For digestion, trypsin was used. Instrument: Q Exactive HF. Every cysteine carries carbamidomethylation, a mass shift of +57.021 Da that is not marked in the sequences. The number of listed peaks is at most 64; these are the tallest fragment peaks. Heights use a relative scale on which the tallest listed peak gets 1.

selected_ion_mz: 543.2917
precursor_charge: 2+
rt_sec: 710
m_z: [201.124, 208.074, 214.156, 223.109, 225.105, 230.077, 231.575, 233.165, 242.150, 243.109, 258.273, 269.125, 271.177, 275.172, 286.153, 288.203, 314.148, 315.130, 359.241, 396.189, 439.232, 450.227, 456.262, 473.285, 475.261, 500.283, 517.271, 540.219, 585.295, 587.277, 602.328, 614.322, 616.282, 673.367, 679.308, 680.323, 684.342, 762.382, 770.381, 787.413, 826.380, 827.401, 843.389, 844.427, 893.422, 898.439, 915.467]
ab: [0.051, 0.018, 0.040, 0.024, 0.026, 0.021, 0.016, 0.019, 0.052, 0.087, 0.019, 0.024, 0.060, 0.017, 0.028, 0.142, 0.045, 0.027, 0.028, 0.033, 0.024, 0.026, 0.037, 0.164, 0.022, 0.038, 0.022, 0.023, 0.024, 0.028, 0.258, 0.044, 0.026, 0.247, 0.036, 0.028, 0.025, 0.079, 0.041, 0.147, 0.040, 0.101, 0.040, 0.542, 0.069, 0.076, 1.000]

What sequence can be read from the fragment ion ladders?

Precursor (2+) at m/z 543.2917: neutral mass 1084.569 Da.

y ladder, starting at 19.018 for water plus a proton, read from the C-terminus:
y2 288.203: +269.185 = a gap consistent with L/I + R
y3 359.241: +71.038 = A
y4 473.285: +114.044 = N
y5 602.328: +129.043 = E
y6 673.367: +71.039 = A
y7 787.413: +114.046 = N
y8 844.427: +57.014 = G
y9 915.467: +71.040 = A
Final y -> MH+: 170.11 = a gap consistent with A + V, or G + L/I

From these steps alone: (170.11 Da)AGNAENA(269.185 Da).

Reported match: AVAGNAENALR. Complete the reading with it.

AV accounts for the 170.11 gap (calc. 170.106).
LR accounts for the 269.185 gap (calc. 269.185).
Total: 1084.563 Da calculated, 1084.569 Da from the precursor.

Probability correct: 99%
Interpreted peaks: {"214.156": "a3", "242.150": "b3", "243.109": "int. AGN", "271.177": "y2-17", "288.203": "y2", "314.148": "int. AGNA", "315.130": "int. NAE", "359.241": "y3", "396.189": "b5-17", "456.262": "y4-17", "473.285": "y4", "585.295": "y5-17", "602.328": "y5", "673.367": "y6", "770.381": "y7-17", "787.413": "y7", "827.401": "y8-17", "844.427": "y8", "898.439": "y9-17", "915.467": "y9"}